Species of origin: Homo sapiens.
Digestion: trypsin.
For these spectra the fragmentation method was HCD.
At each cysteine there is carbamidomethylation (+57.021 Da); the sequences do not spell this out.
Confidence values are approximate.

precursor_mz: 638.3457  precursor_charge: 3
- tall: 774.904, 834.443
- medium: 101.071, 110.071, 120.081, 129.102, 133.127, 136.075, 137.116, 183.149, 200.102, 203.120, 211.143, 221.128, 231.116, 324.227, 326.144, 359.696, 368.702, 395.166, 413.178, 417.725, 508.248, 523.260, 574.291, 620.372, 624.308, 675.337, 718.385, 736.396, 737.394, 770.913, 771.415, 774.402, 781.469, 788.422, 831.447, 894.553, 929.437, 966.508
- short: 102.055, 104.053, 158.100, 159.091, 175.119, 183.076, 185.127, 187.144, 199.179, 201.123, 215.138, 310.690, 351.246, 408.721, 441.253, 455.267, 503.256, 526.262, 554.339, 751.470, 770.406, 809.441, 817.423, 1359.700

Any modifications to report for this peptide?
No modification to report.

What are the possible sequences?
MVPIIPGGNSIPLTFSNR
Reliability: high

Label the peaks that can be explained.
y1 175.119
y4 523.260
y5 624.308
y6 737.394
y7 834.443
y7²⁺ 417.725
y13 1359.700
b2 231.116
b4 441.253
b5 554.339
b10 966.508
y7-NH3 817.423
y7-H2O²⁺ 408.721
a2 203.120
internal PII 324.227
internal PGGN 326.144
internal PGGNS 413.178
internal PGGNSI 526.262
imm. M 104.053
imm. F 120.081

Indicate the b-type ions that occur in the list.
b2, b4, b5 and b10.

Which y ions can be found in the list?
y1, y4, y5, y6, y7 and y13.

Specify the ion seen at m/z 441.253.
The peak at m/z 441.253 comes from b4, that is, the first 4 residues (MVPI), charge 1+.

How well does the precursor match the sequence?
Error -4.6 ppm vs. calculated m/z 638.3486.